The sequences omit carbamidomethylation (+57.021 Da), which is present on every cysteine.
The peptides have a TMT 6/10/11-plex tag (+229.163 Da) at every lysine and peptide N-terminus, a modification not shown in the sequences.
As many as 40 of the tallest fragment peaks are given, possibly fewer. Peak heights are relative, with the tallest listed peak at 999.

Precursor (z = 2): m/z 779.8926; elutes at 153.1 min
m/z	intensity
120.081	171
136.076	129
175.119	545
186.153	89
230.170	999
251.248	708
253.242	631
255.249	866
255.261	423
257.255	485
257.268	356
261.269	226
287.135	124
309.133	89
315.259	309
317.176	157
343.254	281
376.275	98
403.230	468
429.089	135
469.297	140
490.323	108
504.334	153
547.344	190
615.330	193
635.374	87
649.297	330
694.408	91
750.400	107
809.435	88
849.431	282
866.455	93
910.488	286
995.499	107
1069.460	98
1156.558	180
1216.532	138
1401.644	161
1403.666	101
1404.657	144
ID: LFGFTDMDVER 99%
Chemical formula: C67[13C]4H108N15[15N]O21S
Bonds covered: 7 of 10
Protein match: Epoxide hydrolase (A0A3Q2G855)
Species: Cyprinodon variegatus
Peak annotations: imm. F 120.081, y1 175.119, tag ion 230.170, y2-NH3 287.135, a1 315.259, b1 343.254, y3 403.230, b2 490.323, b3 547.344, y5 649.297, b4 694.408, b6 910.488, y9 1069.460, b8 1156.558, y10 1216.532
Probably mixed in: GDVNYAWPTAEVAVMGAK (3+, m/z 779.75): y1 376.275, y3 504.334, b4 615.330, y4 635.374, b6 849.431

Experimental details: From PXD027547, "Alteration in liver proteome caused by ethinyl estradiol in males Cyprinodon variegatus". The sample is from Cyprinodon variegatus. The study asks how the synthetic estrogen ethinyl estradiol changes the liver proteome of adult male sheepshead minnow. Fish were exposed to 100 ng/L ethinyl estradiol or a DMSO solvent control for 7 days. Five pools per treatment, each of three fish, were labelled in one TMT10-plex set and split into 8 fractions. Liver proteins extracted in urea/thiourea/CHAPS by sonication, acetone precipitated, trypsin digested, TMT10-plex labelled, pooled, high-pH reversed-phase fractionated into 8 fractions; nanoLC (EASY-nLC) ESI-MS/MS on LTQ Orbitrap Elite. Sample conditions: run type: fraction series; material: liver; sex: male; TMT mix: 5 ethinyl estradiol 100 ng/L pools and 5 solvent control (DMSO) pools; time: 7 days exposure. Digestion was done with trypsin. Mass spectrometer: LTQ Orbitrap Elite.